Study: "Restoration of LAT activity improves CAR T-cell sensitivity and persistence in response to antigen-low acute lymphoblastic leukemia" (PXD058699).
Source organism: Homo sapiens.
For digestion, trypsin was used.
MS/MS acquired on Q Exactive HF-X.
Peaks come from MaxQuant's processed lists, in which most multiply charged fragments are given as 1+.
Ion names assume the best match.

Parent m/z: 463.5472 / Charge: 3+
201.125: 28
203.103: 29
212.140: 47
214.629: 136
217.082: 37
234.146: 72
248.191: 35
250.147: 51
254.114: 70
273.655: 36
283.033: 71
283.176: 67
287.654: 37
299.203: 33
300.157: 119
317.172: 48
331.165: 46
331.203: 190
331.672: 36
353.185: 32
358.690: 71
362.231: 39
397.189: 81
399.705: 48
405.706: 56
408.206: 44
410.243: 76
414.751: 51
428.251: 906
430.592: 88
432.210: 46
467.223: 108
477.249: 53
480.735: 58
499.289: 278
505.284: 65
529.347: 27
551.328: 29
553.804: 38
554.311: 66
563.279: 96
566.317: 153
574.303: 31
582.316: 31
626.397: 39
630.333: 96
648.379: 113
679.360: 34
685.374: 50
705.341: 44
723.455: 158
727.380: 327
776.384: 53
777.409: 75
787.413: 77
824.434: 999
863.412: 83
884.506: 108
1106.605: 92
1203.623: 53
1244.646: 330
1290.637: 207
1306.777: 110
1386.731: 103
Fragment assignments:
  214.629 y4(2+)
  234.146 y2
  250.147 y5(2+)
  283.033 b2
  283.176 int PGK
  353.185 int APPS
  397.189 int PPMA
  410.243 y4-18
  428.251 y4
  432.210 b9-98(2+)
  467.223 b5-98
  480.735 b10-98(2+)
  499.289 y5
  505.284 y10(2+)
  553.804 y11(2+)
  630.333 y6
  727.380 y7
  824.434 y8
  863.412 b9-98
  1106.605 y11
Call: DS(+79.97)PGKPPMAPPSK (99%)
Elemental formula: C57H94N15O21PS; Calculated monoisotopic mass: 1387.6207 Da; Error: -0.7 ppm; Intensity explained: 53%; Bond coverage: 8 of 12; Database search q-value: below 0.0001; From protein: Ataxin-7-like protein 2 (ATXN7L2, Q5T6C5); Location: 178-190; Observed mass: 1387.620 Da; Order taken from the database: D1-S2, G4-K5, S12-K13